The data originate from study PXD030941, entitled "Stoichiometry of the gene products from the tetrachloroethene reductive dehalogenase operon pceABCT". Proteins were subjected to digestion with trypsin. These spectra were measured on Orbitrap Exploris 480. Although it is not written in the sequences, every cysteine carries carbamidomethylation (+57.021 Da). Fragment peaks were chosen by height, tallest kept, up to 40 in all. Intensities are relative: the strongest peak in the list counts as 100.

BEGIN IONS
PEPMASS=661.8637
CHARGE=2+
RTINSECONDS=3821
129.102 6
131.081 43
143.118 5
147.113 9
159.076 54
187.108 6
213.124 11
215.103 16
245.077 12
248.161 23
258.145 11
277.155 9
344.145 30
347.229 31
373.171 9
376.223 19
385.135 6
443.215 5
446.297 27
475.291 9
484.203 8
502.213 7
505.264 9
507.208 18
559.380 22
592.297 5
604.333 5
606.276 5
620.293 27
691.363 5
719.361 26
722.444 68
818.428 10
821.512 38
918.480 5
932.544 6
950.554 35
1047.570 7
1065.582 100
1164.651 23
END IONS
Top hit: SAVDEVYLVVTK (firm)
Modifications: none | Elemental formula: C60H99N13O20 | Monoisotopic mass: 1321.7129 Da | Error: -0.1 ppm | Explained intensity: 86% | Precursor neutral mass: 1321.713 Da
Labelled peaks:
- 129.102: y1-H2O+
- 131.081: a2+
- 147.113: y1+
- 159.076: b2+
- 187.108: int. VD-CO
- 215.103: int. VD
- 245.077: int. DE
- 248.161: y2+
- 258.145: b3+
- 277.155: int. YL
- 344.145: int. VDE
- 347.229: y3+
- 373.171: b4+
- 376.223: int. VYL
- 443.215: int. VDEV
- 446.297: y4+
- 475.291: int. VYLV
- 484.203: b5-H2O+
- 502.213: b5+
- 505.264: int. EVYL
- 507.208: int. DEVY
- 559.380: y5+
- 722.444: y6+
- 821.512: y7+
- 932.544: y8-H2O+
- 950.554: y8+
- 1047.570: y9-H2O+
- 1065.582: y9+
- 1164.651: y10+